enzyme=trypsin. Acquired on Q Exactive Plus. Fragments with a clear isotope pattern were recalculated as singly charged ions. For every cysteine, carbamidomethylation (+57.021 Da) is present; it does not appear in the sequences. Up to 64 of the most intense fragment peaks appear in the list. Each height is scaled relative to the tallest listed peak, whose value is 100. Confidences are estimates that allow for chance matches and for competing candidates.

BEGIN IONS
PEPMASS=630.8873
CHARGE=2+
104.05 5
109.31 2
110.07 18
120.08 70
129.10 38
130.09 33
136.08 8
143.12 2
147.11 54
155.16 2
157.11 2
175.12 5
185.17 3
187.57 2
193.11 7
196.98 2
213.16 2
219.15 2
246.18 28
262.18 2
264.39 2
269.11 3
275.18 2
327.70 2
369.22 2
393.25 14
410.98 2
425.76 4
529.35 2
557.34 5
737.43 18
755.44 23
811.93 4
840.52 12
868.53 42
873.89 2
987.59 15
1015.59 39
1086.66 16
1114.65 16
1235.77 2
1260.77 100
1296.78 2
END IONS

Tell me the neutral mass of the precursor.
1259.760 Da, from (m/z − 1.00728) × 2.

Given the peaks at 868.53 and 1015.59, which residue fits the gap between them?
The spacing comes out at 147.06. That corresponds to phenylalanine (F), residue mass 147.07.

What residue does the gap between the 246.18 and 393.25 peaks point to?
The distance between the peaks is 147.07, which fits the residue mass of phenylalanine (F), 147.07.

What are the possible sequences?
  RISSLPTLFVK (prob. 99%)

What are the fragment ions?
y1: 147.11
y2: 246.18
y3: 393.25
b5: 557.34
b6^2: 327.70
b7: 755.44
b8: 868.53
b9: 1015.59
y1-H2O: 129.10
y1-NH3: 130.09
y10-H2O: 1086.66
b7-H2O: 737.43
b7-H2O^2: 369.22
b8-H2O^2: 425.76
prec: 1260.77
immonium F: 120.08

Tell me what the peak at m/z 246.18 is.
Peak m/z 246.18 -> y2: the last 2 residues (VK), charge 1+.

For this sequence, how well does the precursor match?
Taking 630.8874 as the calculated m/z, the error equals -0.1 ppm.